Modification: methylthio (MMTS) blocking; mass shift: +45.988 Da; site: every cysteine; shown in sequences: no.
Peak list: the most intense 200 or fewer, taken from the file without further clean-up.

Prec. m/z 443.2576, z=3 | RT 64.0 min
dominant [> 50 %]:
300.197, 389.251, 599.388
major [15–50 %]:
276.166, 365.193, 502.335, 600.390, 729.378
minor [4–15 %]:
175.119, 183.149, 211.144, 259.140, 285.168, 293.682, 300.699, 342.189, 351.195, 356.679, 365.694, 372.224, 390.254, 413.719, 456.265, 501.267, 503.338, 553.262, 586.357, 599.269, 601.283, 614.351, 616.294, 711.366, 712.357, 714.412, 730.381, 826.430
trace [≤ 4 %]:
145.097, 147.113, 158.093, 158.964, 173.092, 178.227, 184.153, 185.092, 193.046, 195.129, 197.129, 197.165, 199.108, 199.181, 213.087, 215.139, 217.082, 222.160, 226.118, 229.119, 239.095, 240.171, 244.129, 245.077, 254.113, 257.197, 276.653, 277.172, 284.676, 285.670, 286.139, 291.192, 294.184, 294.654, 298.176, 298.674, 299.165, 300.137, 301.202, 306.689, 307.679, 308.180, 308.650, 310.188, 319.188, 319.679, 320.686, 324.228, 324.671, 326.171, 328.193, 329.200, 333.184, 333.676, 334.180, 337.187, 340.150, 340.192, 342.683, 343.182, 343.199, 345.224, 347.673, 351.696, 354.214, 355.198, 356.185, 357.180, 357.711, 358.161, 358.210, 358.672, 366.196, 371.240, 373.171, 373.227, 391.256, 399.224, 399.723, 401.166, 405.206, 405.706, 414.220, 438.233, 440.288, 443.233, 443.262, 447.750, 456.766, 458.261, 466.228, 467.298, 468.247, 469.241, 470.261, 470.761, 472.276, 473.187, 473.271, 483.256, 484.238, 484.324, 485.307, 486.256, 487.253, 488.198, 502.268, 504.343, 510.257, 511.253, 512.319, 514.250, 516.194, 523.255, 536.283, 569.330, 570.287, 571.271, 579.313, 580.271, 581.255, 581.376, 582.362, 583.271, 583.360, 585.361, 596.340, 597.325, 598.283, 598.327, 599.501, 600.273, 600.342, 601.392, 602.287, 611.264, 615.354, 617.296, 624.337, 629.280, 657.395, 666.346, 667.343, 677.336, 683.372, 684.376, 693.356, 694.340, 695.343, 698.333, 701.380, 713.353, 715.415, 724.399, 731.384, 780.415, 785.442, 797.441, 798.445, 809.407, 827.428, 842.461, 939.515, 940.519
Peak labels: y1 175.119, y2 276.166, y3 389.251, y3^2 195.129, y4 502.335, y5 599.388, y5^2 300.197, y6 714.412, y6^2 357.711, y9^2 536.283, b2 257.197, b3 372.224, b4 501.267, b5 614.351, b5^2 307.679, b6 729.378, b6^2 365.193, b7 826.430, b7^2 413.719, b8 939.515, b8^2 470.261, y1-NH3 158.093, y2-NH3 259.140, y3-H2O 371.240, y4-H2O 484.324, y4-NH3 485.307, y5-H2O 581.376, y5-NH3 582.362, y5-H2O^2 291.192, b2-NH3 240.171, b3-H2O 354.214, b3-NH3 355.198, b4-H2O 483.256, b4-NH3 484.238, b5-H2O 596.340, b5-NH3 597.325, b5-H2O^2 298.674, b5-NH3^2 299.165, b6-H2O 711.366, b6-NH3 712.357, b6-H2O^2 356.185, b6-NH3^2 356.679, b7-NH3 809.407, b7-NH3^2 405.206, a4 473.271, a5 586.357, a6 701.380, int PL-CO 183.149, int DP-CO 185.092, int LT-H2O 197.129, int PL 211.144, int DP 213.087, int LT 215.139, int DE-CO 217.082, int LD 229.119, int KD 244.129, int DE 245.077, int PLL 324.228, int LDP 326.171, int DEL-H2O 340.150, int DEL 358.161, int KDE 373.171, int DELD 473.187, int KDEL 486.256, int PL-CO 13C 184.153, y2 13C 277.172, y5^2 13C 300.699, y5^2 13C2 301.202, b5^2 13C 308.180, b6-NH3^2 13C 357.180, y6^2 13C 358.210, b6^2 13C 365.694, b6^2 13C2 366.196, b3 13C 373.227, y3 13C 390.254, y3 13C2 391.256, b7-NH3^2 13C 405.706, b7^2 13C 414.220, b8^2 13C 470.761, b4 13C 502.268, y4 13C 503.338, y4 13C2 504.343, y5-NH3 13C 583.360, b5-NH3 13C 598.327, b5 13C 615.354, y6 13C 715.415, b6 13C 730.381, b6 13C2 731.384, b7 13C 827.428, b8 13C 940.519
Sequences that fit:
1. KKDELDPLLTR: 99%
Calculated mass: 1326.7507 Da
Mass error: +0.2 ppm
Bond coverage: 9 of 10
Residues the ladder does not order: none

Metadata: Sample organism: Mus musculus. The proteins had been digested by trypsin. Fragmentation | HCD.